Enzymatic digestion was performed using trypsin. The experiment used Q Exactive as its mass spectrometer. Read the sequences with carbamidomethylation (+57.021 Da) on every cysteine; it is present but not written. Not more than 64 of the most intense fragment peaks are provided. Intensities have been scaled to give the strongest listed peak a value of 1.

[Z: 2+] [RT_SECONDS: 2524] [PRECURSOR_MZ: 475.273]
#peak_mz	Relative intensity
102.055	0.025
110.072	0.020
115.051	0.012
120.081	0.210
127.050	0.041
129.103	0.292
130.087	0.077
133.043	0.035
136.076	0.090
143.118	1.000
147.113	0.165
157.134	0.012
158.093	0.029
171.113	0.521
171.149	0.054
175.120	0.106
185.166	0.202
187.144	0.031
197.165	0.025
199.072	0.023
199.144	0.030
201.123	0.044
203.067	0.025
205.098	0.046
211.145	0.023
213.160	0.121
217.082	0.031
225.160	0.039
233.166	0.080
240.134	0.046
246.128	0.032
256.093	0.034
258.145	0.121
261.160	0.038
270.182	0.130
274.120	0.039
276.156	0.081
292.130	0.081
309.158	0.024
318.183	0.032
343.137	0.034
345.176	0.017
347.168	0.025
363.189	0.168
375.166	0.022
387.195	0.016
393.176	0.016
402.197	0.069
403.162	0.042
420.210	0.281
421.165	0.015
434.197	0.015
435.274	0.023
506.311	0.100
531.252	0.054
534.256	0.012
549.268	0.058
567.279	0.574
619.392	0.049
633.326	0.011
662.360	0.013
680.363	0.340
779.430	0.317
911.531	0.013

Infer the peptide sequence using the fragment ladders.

The precursor has m/z 475.273 and charge 2+, which gives a neutral mass of 948.531 Da.

Starting from water plus a proton (19.018), the y series reads from the C-terminus:
y1 147.113: +128.095 = K
y2 276.156: +129.043 = E
y3 363.189: +87.033 = S
y4 420.210: +57.021 = G
y5 567.279: +147.069 = F
y6 680.363: +113.084 = L/I
y7 779.430: +99.067 = V
Last y -> MH+ (whole peptide): 170.11 = maybe A + V, or G + L/I; order not shown

b series read N-terminus first; origin at a proton (1.007):
b2 171.113: +170.106 = maybe A + V, or G + L/I; order not shown
b3 270.182: +99.069 = V

These singly charged ions give only part of the sequence: [170.106]VLFGSEK. L is written for L/I.

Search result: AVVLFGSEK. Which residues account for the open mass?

170.106 = AV (calculated 170.106)
Whole peptide: calculated 948.528 Da, measured 948.531.

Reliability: very high
Marked peaks: imm E 102.055, imm F 120.081, y(1)-H2O 129.103, y(1)-NH3 130.087, a(2) 143.118, y(1) 147.113, b(2) 171.113, internal-VV-CO 171.149, internal-VL-CO 185.166, internal-SE-H2O 199.072, internal-VV 199.144, internal-FG 205.098, internal-VL 213.160, internal-SE 217.082, internal-LF-CO 233.166, y(2)-H2O 258.145, internal-LF 261.160, b(3) 270.182, internal-FGS-H2O 274.120, y(2) 276.156, internal-FGS 292.130, internal-LFG 318.183, y(3)-H2O 345.176, y(3) 363.189, y(4)-H2O 402.197, y(4) 420.210, y(5)-H2O 549.268, y(5) 567.279, y(6) 680.363, y(7) 779.430